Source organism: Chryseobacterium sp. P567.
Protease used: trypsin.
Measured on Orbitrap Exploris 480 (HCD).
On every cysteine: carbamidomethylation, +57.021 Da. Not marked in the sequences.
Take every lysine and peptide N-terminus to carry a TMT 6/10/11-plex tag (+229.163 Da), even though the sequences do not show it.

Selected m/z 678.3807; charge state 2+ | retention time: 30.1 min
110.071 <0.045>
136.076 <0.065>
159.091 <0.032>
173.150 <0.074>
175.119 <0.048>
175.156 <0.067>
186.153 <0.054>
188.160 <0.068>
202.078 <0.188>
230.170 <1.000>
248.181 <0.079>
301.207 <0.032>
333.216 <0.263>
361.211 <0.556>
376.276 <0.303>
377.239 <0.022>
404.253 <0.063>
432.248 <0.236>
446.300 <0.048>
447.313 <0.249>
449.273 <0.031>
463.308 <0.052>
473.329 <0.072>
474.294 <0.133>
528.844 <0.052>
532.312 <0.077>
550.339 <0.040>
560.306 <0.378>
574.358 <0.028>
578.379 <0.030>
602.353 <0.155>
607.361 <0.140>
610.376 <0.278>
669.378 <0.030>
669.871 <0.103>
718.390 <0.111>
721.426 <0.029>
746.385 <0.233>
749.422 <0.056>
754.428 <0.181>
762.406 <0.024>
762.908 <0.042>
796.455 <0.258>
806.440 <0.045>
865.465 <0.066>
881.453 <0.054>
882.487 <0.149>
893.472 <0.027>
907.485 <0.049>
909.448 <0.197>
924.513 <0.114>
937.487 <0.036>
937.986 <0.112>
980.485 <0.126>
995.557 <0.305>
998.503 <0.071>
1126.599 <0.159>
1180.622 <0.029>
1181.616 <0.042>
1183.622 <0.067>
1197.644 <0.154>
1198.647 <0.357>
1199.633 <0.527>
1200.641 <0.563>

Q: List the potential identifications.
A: MAQWYAK
Certainty: high, 99%

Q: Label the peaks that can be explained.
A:
136.076  imm(Y)
159.091  imm(W)
230.170  cleaved tag
333.216  a1
361.211  b1
376.276  y1
404.253  a2
432.248  b2
447.313  y2
532.312  a3
560.306  b3
610.376  y3
669.378  parent-H2O(2+)
669.871  parent-NH3(2+)
718.390  a4
746.385  b4
796.455  y4
881.453  a5
907.485  y5-NH3
909.448  b5
924.513  y5
980.485  b6
995.557  y6

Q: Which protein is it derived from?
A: 4-hydroxyproline epimerase (EG352_03670, A0AAD0YRH1, Chryseobacterium indologenes), residues 260 to 266.

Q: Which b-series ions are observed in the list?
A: b1, b2, b3, b4, b5 and b6.

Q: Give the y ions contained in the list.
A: y1, y2, y3, y4, y5 and y6.